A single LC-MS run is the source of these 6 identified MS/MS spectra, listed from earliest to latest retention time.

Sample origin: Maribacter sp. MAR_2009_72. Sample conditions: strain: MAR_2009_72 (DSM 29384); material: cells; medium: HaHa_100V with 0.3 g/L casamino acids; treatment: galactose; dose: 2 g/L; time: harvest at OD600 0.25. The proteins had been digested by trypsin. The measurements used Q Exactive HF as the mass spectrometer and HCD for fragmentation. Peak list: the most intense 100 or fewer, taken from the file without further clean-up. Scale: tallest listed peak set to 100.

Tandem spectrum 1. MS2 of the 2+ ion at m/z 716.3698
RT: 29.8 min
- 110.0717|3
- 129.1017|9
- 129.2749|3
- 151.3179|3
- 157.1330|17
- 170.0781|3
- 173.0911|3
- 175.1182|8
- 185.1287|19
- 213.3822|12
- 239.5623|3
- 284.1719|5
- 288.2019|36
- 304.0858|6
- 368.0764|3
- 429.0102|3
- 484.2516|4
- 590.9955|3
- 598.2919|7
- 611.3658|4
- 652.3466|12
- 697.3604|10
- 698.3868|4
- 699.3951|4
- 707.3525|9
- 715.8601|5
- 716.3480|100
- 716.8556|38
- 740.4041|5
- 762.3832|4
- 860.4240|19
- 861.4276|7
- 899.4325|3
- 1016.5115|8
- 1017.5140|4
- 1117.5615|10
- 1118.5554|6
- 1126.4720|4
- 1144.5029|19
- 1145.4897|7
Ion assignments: 284.1719 y2; 484.2516 y4; 598.2919 y5; 697.3604 y6; 860.4240 y7; 1016.5115 y9; 1117.5615 y10; 185.1287 b2; 129.1017 y1-18; 157.1330 a2; 707.3525 precursor-17^2; 110.0717 H immonium; 861.4276 y7 M+1; 1017.5140 y9 M+1; 1118.5554 y10 M+1
Interpretation: ALETGVYVNAEHK picked at isotope +1
Estimated probability: 0.99
Other candidates: n/a
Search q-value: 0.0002; Order not shown by the fragments: A1-L2, G5-V6, A10-E11, H12-K13

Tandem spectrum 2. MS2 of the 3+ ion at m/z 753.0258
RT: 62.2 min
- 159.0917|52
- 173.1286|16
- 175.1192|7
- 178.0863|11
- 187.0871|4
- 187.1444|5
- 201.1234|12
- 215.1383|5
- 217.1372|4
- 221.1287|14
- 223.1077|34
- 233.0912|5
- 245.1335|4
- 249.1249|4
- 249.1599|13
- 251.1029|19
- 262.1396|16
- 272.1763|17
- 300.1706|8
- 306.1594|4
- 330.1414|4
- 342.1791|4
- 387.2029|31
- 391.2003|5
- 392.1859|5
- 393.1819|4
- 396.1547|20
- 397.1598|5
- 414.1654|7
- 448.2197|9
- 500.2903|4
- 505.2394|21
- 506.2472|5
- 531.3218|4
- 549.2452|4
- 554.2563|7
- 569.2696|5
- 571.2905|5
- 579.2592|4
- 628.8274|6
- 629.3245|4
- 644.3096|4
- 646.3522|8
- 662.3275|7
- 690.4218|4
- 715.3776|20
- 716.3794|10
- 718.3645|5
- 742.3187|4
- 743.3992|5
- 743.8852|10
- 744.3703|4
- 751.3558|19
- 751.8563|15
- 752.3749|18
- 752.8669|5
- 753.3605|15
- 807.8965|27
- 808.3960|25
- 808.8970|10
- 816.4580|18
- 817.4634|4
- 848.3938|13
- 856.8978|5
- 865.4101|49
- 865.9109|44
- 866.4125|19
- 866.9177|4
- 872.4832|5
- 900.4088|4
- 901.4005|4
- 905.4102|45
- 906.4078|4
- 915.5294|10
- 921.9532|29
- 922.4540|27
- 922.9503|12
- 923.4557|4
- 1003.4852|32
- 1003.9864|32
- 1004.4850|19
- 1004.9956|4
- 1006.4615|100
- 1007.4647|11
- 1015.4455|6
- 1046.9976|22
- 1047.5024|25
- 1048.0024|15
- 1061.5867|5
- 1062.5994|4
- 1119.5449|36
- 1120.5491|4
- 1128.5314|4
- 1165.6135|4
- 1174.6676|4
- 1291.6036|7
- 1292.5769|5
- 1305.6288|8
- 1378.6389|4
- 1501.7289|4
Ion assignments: 262.1396 y2; 448.2197 y3; 505.2394 y4; 715.3776 y6; 751.3558 y13^2; 807.8965 y14^2; 865.4101 y15^2; 921.9532 y16^2; 1003.4852 y17^2; 1046.9976 y18^2; 251.1029 b2; 414.1654 b3; 856.8978 y15-17^2; 233.0912 b2-18; 396.1547 b3-18; 223.1077 a2; 1128.5314 precursor^2; 330.1414 int(QSN); 569.2696 int(PLGWD); 159.0917 W immonium; 397.1598 b3-18 M+1; 506.2472 y4 M+1; 716.3794 y6 M+1; 751.8563 y13^2 M+1; 808.3960 y14^2 M+1; 808.8970 y14^2 M+2; 865.9109 y15^2 M+1; 866.4125 y15^2 M+2; 866.9177 y15^2 M+3; 922.4540 y16^2 M+1; 922.9503 y16^2 M+2; 923.4557 y16^2 M+3; 1003.9864 y17^2 M+1; 1004.4850 y17^2 M+2; 1004.9956 y17^2 M+3; 1047.5024 y18^2 M+1; 1048.0024 y18^2 M+2
Interpretation: YSYIDLGERDQSNPLGWDK picked at isotope +1
Estimated probability: 0.99
Other candidates: n/a
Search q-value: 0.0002; From protein: Carboxyl-terminal processing protease (SAMN05192540_0650, A0A1H4JZH9); Order not shown by the fragments: G7-N13, P14-L15, D18-K19

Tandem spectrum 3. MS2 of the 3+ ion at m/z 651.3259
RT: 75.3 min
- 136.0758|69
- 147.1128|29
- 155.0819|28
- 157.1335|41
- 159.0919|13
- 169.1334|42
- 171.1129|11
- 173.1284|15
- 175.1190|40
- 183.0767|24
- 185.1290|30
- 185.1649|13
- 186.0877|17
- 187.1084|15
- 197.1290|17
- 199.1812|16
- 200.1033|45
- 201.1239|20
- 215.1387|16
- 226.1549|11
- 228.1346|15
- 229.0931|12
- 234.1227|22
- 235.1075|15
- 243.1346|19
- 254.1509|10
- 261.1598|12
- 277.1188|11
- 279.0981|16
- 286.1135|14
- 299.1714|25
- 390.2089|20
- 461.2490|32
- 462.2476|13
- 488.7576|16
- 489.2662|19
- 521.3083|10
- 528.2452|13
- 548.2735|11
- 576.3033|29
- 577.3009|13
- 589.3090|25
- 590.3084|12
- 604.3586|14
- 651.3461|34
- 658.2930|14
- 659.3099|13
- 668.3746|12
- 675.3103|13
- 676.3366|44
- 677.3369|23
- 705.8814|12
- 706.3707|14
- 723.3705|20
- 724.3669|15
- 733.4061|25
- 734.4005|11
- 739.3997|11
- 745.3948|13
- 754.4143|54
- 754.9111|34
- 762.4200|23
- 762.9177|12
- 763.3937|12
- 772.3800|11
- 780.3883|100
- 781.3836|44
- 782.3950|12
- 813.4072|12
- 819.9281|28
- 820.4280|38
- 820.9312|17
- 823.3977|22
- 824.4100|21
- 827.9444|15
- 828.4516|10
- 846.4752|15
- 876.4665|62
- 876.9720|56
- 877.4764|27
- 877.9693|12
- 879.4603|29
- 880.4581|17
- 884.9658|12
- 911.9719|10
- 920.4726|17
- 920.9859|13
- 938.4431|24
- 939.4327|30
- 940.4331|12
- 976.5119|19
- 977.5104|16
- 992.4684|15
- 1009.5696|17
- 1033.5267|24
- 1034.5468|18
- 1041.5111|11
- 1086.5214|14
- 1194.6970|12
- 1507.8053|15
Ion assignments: 147.1128 y1; 489.2662 y4; 576.3033 y5; 723.3705 y6; 780.3883 y7; 879.4603 y8; 976.5119 y9; 488.7576 y9^2; 1033.5267 y10; 229.0931 b2; 286.1135 b3; 528.2452 b5; 675.3103 b6; 658.2930 b6-17; 880.4581 y8 M+1; 977.5104 y9 M+1
Interpretation: NNGLEFLEGPVGFSNLDK picked at isotope +2
Estimated probability: 0.99
Other candidates: n/a
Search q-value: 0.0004; Order not shown by the fragments: L4-E5, L7-E8, N15-D17

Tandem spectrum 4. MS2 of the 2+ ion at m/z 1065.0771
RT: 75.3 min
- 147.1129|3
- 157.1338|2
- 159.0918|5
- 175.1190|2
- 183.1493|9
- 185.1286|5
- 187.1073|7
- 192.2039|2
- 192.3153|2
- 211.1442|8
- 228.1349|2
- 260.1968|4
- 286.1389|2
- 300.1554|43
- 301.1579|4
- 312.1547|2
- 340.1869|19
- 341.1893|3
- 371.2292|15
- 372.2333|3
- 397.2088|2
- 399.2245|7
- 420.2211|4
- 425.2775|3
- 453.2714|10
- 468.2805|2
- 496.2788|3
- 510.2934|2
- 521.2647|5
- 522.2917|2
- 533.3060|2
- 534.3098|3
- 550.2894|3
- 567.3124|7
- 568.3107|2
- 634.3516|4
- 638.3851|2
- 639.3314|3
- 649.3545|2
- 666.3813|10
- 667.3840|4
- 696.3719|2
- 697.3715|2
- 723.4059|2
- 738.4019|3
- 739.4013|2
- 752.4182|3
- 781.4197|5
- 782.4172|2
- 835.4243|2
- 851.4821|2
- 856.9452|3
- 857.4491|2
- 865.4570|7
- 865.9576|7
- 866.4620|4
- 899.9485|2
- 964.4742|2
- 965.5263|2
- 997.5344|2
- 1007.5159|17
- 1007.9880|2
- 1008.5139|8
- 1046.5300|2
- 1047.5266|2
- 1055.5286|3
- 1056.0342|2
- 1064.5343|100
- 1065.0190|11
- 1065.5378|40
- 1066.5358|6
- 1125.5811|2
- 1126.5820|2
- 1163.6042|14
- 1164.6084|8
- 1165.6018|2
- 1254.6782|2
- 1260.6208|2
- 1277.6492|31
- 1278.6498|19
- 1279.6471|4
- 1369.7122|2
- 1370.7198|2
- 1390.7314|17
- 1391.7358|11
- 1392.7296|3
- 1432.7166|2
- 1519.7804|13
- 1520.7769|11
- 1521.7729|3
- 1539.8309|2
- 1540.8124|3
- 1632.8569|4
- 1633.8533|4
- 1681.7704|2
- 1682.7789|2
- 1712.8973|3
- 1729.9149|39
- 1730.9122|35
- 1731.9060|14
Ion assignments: 175.1190 y1; 420.2211 y4; 521.2647 y5; 634.3516 y6; 781.4197 y7; 1007.5159 y9; 1163.6042 y11; 1277.6492 y12; 639.3314 y12^2; 1390.7314 y13; 1519.7804 y14; 1632.8569 y15; 1729.9149 y16; 865.4570 y16^2; 185.1286 b2; 300.1554 b3; 399.2245 b4; 496.2788 b5; 738.4019 b7; 851.4821 b8; 965.5263 b9; 1046.5300 y10-18; 1260.6208 y12-17; 1712.8973 y16-17; 856.9452 y16-17^2; 157.1338 a2; 371.2292 a4; 468.2805 a5; 183.1493 int(PI-28); 211.1442 int(PI); 228.1349 int(IN); 286.1389 int(ADV); 312.1547 int(DVP); 340.1869 int(PIE); 453.2714 int(PIEI); 567.3124 int(PIEIN); 666.3813 int(PIEINV); 301.1579 b3 M+1; 341.1893 int(PIE) M+1; 372.2333 a4 M+1; 568.3107 int(PIEIN) M+1; 667.3840 int(PIEINV) M+1; 739.4013 b7 M+1; 782.4172 y7 M+1; 857.4491 y16-17^2 M+1; 865.9576 y16^2 M+1; 866.4620 y16^2 M+2; 1008.5139 y9 M+1; 1047.5266 y10-18 M+1; 1164.6084 y11 M+1; 1165.6018 y11 M+2; 1278.6498 y12 M+1; 1279.6471 y12 M+2; 1391.7358 y13 M+1; 1392.7296 y13 M+2; 1520.7769 y14 M+1; 1521.7729 y14 M+2; 1633.8533 y15 M+1; 1730.9122 y16 M+1; 1731.9060 y16 M+2
Interpretation: IADVPIEINVGPEFLTGSTR picked at isotope +1
Estimated probability: 0.99
Other candidates: n/a
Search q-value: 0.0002; Order not shown by the fragments: I1-A2, V10-G11, P12-E13, G17-T19

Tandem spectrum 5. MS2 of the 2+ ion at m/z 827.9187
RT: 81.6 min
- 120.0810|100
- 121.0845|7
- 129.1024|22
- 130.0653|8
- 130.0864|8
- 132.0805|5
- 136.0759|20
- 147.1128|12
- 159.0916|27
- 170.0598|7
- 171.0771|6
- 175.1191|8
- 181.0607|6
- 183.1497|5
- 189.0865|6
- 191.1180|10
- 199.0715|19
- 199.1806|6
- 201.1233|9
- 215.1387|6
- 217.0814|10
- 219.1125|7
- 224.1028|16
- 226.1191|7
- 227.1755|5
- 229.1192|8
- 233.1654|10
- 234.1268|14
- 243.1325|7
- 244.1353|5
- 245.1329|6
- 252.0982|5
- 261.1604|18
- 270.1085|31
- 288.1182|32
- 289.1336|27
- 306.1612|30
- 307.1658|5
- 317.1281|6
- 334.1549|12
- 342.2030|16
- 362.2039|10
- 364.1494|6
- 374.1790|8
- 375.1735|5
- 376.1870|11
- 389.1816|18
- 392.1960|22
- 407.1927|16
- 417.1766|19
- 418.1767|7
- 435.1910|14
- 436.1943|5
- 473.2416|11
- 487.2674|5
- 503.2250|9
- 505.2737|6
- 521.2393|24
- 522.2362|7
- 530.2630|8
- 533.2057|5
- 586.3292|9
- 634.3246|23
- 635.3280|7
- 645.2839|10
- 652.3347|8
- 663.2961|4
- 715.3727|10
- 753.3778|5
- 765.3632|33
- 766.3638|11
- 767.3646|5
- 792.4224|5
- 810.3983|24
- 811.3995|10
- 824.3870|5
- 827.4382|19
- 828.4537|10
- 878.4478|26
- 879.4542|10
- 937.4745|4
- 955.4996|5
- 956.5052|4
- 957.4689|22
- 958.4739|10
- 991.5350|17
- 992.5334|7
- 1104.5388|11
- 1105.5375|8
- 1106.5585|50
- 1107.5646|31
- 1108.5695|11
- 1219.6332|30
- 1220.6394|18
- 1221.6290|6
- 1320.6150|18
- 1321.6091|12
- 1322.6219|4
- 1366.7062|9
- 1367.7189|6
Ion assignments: 147.1128 y1; 261.1604 y2; 392.1960 y3; 521.2393 y4; 634.3246 y5; 765.3632 y6; 878.4478 y7; 991.5350 y8; 1106.5585 y9; 1219.6332 y10; 1366.7062 y11; 217.0814 b2; 288.1182 b3; 435.1910 b4; 663.2961 b6; 129.1024 y1-18; 130.0864 y1-17; 375.1735 y3-17; 503.2250 y4-18; 487.2674 y8-18^2; 199.0715 b2-18; 270.1085 b3-18; 417.1766 b4-18; 530.2630 b5-18; 645.2839 b6-18; 189.0865 a2; 407.1927 a4; 191.1180 int(AF-28); 199.1806 int(LL-28); 201.1233 int(ID-28); 215.1387 int(LE-28); 219.1125 int(AF); 227.1755 int(LL); 229.1192 int(ID); 243.1325 int(LE); 245.1329 int(LM); 342.2030 int(IDL); 376.1870 int(FID); 473.2416 int(DLLM); 120.0810 F immonium; 121.0845 F immonium M+1; 418.1767 b4-18 M+1; 436.1943 b4 M+1; 635.3280 y5 M+1; 766.3638 y6 M+1; 767.3646 y6 M+2; 879.4542 y7 M+1; 992.5334 y8 M+1; 1107.5646 y9 M+1; 1108.5695 y9 M+2; 1220.6394 y10 M+1; 1367.7189 y11 M+1
Interpretation: ESAFIDLLMLEMNK picked at isotope +1
Estimated probability: 0.99
Other candidates: n/a
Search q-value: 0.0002; From protein: MoxR-like ATPase (SAMN05192540_0954, A0A1H4KIN3); Order not shown by the fragments: E1-S2

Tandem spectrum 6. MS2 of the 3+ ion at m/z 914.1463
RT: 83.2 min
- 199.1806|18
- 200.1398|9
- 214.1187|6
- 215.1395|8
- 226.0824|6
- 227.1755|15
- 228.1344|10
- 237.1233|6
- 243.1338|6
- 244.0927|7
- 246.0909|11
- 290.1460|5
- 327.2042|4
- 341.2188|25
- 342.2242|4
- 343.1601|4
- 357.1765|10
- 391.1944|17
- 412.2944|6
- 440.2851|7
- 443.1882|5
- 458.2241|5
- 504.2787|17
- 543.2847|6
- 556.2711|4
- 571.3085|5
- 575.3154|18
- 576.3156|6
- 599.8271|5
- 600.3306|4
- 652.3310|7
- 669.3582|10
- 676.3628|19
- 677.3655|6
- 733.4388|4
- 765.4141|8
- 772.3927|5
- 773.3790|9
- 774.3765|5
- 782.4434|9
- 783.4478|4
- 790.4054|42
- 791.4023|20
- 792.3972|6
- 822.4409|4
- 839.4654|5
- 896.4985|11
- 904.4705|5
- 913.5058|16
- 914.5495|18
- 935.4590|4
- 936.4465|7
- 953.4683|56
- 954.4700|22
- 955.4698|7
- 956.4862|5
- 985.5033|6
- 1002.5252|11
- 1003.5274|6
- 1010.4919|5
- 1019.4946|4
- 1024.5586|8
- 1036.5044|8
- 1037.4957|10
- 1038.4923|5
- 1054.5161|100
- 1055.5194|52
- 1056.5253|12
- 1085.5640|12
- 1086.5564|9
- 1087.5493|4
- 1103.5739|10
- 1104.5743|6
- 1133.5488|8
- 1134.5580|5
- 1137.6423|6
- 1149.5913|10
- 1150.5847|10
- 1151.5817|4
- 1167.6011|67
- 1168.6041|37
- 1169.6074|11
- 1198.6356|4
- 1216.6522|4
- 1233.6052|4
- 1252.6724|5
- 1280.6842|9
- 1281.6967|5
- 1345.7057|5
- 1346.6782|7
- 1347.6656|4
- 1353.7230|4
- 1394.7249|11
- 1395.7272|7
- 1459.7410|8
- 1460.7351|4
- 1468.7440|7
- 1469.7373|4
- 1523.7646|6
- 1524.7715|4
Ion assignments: 290.1460 y2; 391.1944 y3; 504.2787 y4; 575.3154 y5; 676.3628 y6; 790.4054 y7; 953.4683 y8; 1054.5161 y9; 1167.6011 y10; 1280.6842 y11; 1394.7249 y12; 1523.7646 y13; 1150.5847 y20^2; 227.1755 b2; 341.2188 b3; 440.2851 b4; 669.3582 b6; 782.4434 b7; 839.4654 b8; 1002.5252 b9; 1103.5739 b10; 1216.6522 b11; 1345.7057 b12; 1459.7410 b13; 772.3927 y7-18; 773.3790 y7-17; 935.4590 y8-18; 936.4465 y8-17; 1036.5044 y9-18; 1037.4957 y9-17; 1149.5913 y10-18; 652.3310 b6-17; 765.4141 b7-17; 822.4409 b8-17; 985.5033 b9-17; 1085.5640 b10-18; 1198.6356 b11-18; 199.1806 a2; 412.2944 a4; 200.1398 int(LN-28); 214.1187 int(NV); 215.1395 int(TL); 226.0824 int(EN-18); 228.1344 int(LN); 243.1338 int(LE); 244.0927 int(EN); 327.2042 int(LNV); 343.1601 int(NDL); 357.1765 int(LEN); 443.1882 int(NVND); 458.2241 int(TLEN); 342.2242 b3 M+1; 576.3156 y5 M+1; 677.3655 y6 M+1; 774.3765 y7-17 M+1; 783.4478 b7 M+1; 791.4023 y7 M+1; 954.4700 y8 M+1; 955.4698 y8 M+2; 1003.5274 b9 M+1; 1038.4923 y9-17 M+1; 1055.5194 y9 M+1; 1056.5253 y9 M+2; 1104.5743 b10 M+1; 1168.6041 y10 M+1; 1169.6074 y10 M+2; 1281.6967 y11 M+1; 1395.7272 y12 M+1; 1460.7351 b13 M+1; 1524.7715 y13 M+1
Interpretation: ILNVNDLGYTLENLLTYNTALTDR picked at isotope +1
Estimated probability: 0.99
Other candidates: n/a
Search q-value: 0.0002; Order not shown by the fragments: N5-D6, D23-R24